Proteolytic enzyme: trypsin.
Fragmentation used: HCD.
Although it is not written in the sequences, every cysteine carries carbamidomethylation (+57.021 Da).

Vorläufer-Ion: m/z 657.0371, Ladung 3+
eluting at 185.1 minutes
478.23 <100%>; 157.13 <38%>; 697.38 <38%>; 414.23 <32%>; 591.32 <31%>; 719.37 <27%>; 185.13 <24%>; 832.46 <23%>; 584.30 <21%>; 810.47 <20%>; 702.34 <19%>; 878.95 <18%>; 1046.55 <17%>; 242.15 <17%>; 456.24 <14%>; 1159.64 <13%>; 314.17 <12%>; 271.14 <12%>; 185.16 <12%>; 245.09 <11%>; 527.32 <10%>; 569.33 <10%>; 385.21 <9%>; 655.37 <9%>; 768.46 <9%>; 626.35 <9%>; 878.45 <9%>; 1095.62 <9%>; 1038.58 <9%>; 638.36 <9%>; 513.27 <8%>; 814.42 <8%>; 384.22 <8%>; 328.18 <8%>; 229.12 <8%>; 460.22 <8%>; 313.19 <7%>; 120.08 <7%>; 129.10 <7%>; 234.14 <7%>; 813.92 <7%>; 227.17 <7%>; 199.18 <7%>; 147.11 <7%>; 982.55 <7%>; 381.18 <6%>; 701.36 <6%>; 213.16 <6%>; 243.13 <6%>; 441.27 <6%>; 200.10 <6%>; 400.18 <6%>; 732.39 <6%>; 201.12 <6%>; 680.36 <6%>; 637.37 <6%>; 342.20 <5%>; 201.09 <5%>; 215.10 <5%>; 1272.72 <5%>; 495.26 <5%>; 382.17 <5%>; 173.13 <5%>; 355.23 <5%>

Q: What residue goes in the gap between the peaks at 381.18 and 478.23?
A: A gap of 97.05 fits proline (P), residue mass 97.05.

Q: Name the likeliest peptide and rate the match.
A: ALEAAQIIIDVLQLPM[Oxidation]SK
Confidence: very high, 99%

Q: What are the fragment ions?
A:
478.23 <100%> y4; 157.13 <38%> a2; 697.38 <38%> b7; 414.23 <32%> y4-CH4SO; 591.32 <31%> y5; 719.37 <27%> y6; 185.13 <24%> b2; 832.46 <23%> y7; 584.30 <21%> b6; 810.47 <20%> b8; 702.34 <19%> y6-NH3; 878.95 <18%> unassigned; 1046.55 <17%> y9; 242.15 <17%> internal QI; 456.24 <14%> b5; 1159.64 <13%> y10; 314.17 <12%> b3; 271.14 <12%> internal AAQ; 185.16 <12%> internal VL-CO; 245.09 <11%> internal PM[Oxidation]; 527.32 <10%> y5-CH4SO; 569.33 <10%> unassigned; 385.21 <9%> b4; 655.37 <9%> y6-CH4SO; 768.46 <9%> y7-CH4SO; 626.35 <9%> unassigned; 878.45 <9%> unassigned; 1095.62 <9%> unassigned; 1038.58 <9%> b10; 638.36 <9%> unassigned; 513.27 <8%> unassigned; 814.42 <8%> unassigned; 384.22 <8%> internal AAQI; 328.18 <8%> internal IDV; 229.12 <8%> internal ID; 460.22 <8%> y4-H2O; 313.19 <7%> internal AQI; 120.08 <7%> unassigned; 129.10 <7%> y1-H2O; 234.14 <7%> y2; 813.92 <7%> unassigned; 227.17 <7%> internal II; 199.18 <7%> internal II-CO; 147.11 <7%> y1; 982.55 <7%> y9-CH4SO; 381.18 <6%> y3; 701.36 <6%> y6-H2O; 213.16 <6%> internal VL; 243.13 <6%> internal LE; 441.27 <6%> internal IIDV; 200.10 <6%> internal AQ; 400.18 <6%> internal EAAQ; 732.39 <6%> unassigned; 201.12 <6%> internal ID-CO; 680.36 <6%> b7-NH3; 637.37 <6%> unassigned; 342.20 <5%> internal IID; 201.09 <5%> internal EA; 215.10 <5%> internal DV; 1272.72 <5%> y11; 495.26 <5%> unassigned; 382.17 <5%> unassigned; 173.13 <5%> unassigned; 355.23 <5%> internal QII

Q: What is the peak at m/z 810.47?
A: That's b8 at m/z 810.47, in other words the first 8 residues (ALEAAQII), charge 1+.

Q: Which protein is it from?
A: Pseudouridine-5'-phosphatase (PUDP, Q08623), residues 54 to 71.

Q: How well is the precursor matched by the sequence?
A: The calculated value is m/z 657.0395, and the resulting error is -3.6 ppm.